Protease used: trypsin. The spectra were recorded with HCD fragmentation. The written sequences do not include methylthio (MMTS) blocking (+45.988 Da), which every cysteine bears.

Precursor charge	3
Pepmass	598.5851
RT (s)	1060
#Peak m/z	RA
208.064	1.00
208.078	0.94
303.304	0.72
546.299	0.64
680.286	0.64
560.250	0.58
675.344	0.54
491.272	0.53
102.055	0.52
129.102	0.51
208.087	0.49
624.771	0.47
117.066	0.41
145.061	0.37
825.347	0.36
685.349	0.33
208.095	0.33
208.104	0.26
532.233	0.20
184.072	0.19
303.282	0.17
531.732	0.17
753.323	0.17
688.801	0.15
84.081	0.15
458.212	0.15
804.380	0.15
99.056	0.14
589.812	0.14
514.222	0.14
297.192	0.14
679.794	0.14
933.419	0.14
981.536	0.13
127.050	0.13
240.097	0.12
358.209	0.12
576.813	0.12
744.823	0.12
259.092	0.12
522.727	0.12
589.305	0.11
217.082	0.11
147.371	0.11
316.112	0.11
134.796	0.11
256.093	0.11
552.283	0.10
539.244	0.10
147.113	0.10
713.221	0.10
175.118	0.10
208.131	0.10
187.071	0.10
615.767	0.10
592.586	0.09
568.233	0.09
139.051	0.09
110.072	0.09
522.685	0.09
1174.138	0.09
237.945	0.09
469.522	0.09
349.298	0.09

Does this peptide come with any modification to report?
None to report.

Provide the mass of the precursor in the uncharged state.
1792.733 Da; that is (m/z − 1.00728) times 3.

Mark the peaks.
84.081 → imm K-17
102.055 → imm E
117.066 → a2
127.050 → b2-18
129.102 → y1-18
145.061 → b2
147.113 → y1
184.072 → b3-18
316.112 → internal EGE
458.212 → y8-18(2+)
546.299 → y5
560.250 → y10(2+)
592.586 → precursor-18(3+)
615.767 → y11-18(2+)
624.771 → y11(2+)
675.344 → y6
679.794 → y12-18(2+)
680.286 → y12-17(2+)
688.801 → y12(2+)
753.323 → y13(2+)
804.380 → y7
825.347 → y15(2+)

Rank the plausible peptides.
GSGSEQEGEEEEGGERK
P(correct): 0.99
Alternatives: none in contention

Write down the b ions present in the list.
b2.

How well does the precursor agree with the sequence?
The error is -0.7 ppm relative to the theoretical m/z of 598.5855.